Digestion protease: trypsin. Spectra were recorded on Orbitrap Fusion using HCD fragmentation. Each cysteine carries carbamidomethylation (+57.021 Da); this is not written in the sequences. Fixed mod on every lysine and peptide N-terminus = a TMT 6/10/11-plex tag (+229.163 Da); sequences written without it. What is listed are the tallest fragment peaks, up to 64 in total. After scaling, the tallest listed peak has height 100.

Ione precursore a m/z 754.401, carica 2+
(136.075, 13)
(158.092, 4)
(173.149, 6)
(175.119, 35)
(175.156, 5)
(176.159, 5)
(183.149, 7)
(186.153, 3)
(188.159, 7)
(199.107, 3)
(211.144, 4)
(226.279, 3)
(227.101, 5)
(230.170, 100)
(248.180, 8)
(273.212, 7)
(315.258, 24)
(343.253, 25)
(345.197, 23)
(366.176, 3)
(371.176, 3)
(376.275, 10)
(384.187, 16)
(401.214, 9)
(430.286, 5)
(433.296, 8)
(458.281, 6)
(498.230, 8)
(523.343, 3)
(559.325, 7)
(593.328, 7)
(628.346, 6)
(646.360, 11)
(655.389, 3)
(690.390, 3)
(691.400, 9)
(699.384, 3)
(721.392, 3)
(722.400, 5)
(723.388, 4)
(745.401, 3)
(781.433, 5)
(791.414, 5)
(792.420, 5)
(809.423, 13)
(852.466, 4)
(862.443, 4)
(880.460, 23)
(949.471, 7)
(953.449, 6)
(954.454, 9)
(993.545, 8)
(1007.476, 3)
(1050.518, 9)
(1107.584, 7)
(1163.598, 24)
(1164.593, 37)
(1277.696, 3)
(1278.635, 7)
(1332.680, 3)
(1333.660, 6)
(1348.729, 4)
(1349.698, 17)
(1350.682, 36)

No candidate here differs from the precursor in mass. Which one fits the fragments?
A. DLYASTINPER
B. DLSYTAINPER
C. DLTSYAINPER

C - DLTSYAINPER. The number of matched b and y ions is 11 for A, 13 for B and 16 for C.

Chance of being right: 99%
Interpreted peaks: 230.170 (intact tag) | 175.119 (y1) | 1163.598 (y10) | 880.460 (b6) | 345.197 (b1) | 384.187 (y3-17) | 809.423 (b5) | 136.075 (immonium Y) | 646.360 (b4) | 1050.518 (y9) | 401.214 (y3) | 498.230 (y4-17) | 993.545 (b7) | 559.325 (b3) | 949.471 (y8) | 1107.584 (b8) | 458.281 (b2) | 628.346 (y5) | 430.286 (a2) | 781.433 (a5) | 791.414 (b5-18) | 158.092 (y1-17) | 862.443 (y7) | 852.466 (a6) | 745.401 (p-18^2) | 699.384 (y6)